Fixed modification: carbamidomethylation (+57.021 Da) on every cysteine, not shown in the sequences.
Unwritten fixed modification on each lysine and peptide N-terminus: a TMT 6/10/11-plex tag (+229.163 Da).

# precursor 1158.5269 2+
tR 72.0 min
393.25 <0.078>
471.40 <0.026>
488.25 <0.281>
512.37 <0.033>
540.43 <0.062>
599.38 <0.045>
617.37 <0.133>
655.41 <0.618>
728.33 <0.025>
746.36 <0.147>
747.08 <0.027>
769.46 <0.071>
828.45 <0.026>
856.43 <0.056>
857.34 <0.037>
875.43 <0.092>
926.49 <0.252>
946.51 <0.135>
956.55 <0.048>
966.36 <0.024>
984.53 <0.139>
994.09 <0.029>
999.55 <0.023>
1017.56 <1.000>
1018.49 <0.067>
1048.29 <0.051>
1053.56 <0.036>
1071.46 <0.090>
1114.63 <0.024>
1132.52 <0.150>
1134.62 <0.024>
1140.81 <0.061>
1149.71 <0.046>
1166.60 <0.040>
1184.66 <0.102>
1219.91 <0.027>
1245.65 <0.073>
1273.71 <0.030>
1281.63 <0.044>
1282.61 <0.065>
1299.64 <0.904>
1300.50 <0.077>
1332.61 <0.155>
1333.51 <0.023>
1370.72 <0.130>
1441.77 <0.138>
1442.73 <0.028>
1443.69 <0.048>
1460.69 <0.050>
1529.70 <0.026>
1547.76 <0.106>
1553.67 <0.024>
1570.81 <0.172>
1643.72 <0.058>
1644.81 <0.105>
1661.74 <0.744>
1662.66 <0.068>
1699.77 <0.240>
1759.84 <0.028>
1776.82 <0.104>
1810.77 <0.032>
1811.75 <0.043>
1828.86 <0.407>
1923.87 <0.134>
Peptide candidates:
1) YFDNSQSLDAAEEEPSER: 99%
PTMs: only the fixed ones
Chemical formula: C95[13C]4H147N24[15N]O39
Calculated mass: 2315.0393 Da
Mass error: -0.0 ppm
Cleavages seen: 14 of 17
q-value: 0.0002
Protein match: Isoform 2 of Tetratricopeptide repeat protein 17 (TTC17, Q96AE7-2)
Protein positions: 767-784
Organism: Homo sapiens
Peak annotations:
393.25,b1
471.40,y4-NH3
488.25,y4
512.37,a2
540.43,b2
599.38,y5-H2O
617.37,y5
655.41,b3
728.33,y6-H2O
746.36,y6
769.46,b4
828.45,a5
856.43,b5
875.43,y7
946.51,y8
956.55,a6
966.36,b6-H2O
984.53,b6
999.55,y9-H2O
1017.56,y9
1018.49,y9 iso1
1053.56,b7-H2O
1071.46,b7
1114.63,y10-H2O
1132.52,y10
1149.71,precursor-H2O²⁺
1166.60,b8-H2O
1184.66,b8
1245.65,y11
1281.63,b9-H2O
1282.61,b9-NH3
1299.64,b9
1300.50,b9 iso1
1332.61,y12
1333.51,y12 iso1
1370.72,b10
1441.77,b11
1443.69,y13-NH3
1460.69,y13
1529.70,y14-H2O
1547.76,y14
1553.67,b12-NH3
1570.81,b12
1643.72,y15-H2O
1644.81,y15-NH3
1661.74,y15
1662.66,y15 iso1
1699.77,b13
1759.84,y16-NH3
1776.82,y16
1810.77,b14-H2O
1811.75,b14-NH3
1828.86,b14
1923.87,y17

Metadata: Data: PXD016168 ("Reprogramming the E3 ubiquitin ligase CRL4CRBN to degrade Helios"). The biological source of the sample is Homo sapiens. Cleaved with trypsin. Spectra from Orbitrap Fusion Lumos, fragmentation method CID. The fragment scans are low resolution (about ±0.5 m/z).